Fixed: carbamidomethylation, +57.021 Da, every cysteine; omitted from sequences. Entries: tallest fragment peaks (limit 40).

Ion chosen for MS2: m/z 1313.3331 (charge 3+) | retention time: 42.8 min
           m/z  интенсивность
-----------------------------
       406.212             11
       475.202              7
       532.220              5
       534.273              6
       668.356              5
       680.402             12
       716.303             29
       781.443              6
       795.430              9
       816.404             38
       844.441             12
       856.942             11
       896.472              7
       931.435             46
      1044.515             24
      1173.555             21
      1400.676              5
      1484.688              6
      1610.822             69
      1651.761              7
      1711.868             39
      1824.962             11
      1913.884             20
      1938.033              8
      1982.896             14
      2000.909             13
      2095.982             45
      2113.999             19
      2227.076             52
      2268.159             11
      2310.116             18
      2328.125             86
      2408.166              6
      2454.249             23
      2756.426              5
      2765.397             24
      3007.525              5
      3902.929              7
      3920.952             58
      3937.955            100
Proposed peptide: SGGICGPSPPCITTVSVNESLLTPLNLEIDPNAQCVK 90%
PTMs: only the fixed ones; Monoisotopic mass: 3936.9271 Da; Explained intensity: 86%; Backbone bonds with an ion: 17 of 36; Residues the ladder does not order: S1-C5, P7-S8, P9-V15, S16-V17, N18-E19, P24-L25, N26-L27, P31-A33, C35-K37
Fragment ions: 3937.955 (p); 2328.125 (b23); 1610.822 (y14); 2227.076 (b22); 931.435 (y8); 2095.982 (b21-H2O); 1711.868 (y15); 816.404 (y7); 716.303 (b8); 2765.397 (b27); 1044.515 (y9); 2454.249 (y22); 1173.555 (y10); 1913.884 (b19); 2113.999 (b21); 2310.116 (b23-H2O); 1982.896 (b20-H2O); 2000.909 (b20); 680.402 (int. PLNLEI); 2268.159 (y20); 1824.962 (y16); 406.212 (y3); 1938.033 (y17); 475.202 (b5); 1484.688 (b15); 2408.166 (b24-NH3); 534.273 (y4); 532.220 (b6); 3007.525 (b29); 1400.676 (y12)

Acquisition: Sample origin: Mus musculus. Digestion protease: trypsin. Spectra were acquired by CID fragmentation; the instrument was Q Exactive HF.